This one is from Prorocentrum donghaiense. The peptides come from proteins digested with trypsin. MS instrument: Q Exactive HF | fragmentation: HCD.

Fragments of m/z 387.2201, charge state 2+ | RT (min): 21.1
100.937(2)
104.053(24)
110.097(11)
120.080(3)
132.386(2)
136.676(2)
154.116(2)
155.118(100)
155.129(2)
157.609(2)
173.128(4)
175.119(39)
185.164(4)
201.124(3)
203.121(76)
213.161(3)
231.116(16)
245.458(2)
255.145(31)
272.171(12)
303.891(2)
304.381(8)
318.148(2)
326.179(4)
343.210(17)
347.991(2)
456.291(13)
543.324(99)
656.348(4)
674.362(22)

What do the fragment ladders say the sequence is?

In neutral form, the 2+ precursor at m/z 387.2201 has a mass of 772.426 Da.

From the C-terminus, the y series, with water plus one proton (19.018) as its origin:
y1 175.119: +156.101 = R
y2 272.171: +97.052 = P
y3 343.210: +71.039 = A
y4 456.291: +113.081 = L/I
y5 543.324: +87.033 = S
y6 674.362: +131.038 = M
From the last y ion to the whole peptide (MH+): 99.07 = V

b series, N-terminal end first, starting from the mass of a proton (1.007):
b2 231.116: +230.109 = a gap that could be E + T, or M + V
b3 318.148: +87.032 = S

Answer: the peptide is VMSIAPR, with calculated mass 772.427 Da. The mass differences alone cannot distinguish L from I.

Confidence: almost certain
Fragment assignments:
| m/z | ion |
|---|---|
| 104.053 | Imm-M |
| 173.128 | internal SI-CO |
| 175.119 | y1 |
| 201.124 | internal SI |
| 203.121 | a2 |
| 231.116 | b2 |
| 255.145 | y2-NH3 |
| 272.171 | y2 |
| 318.148 | b3 |
| 326.179 | y3-NH3 |
| 343.210 | y3 |
| 456.291 | y4 |
| 543.324 | y5 |
| 656.348 | y6-H2O |
| 674.362 | y6 |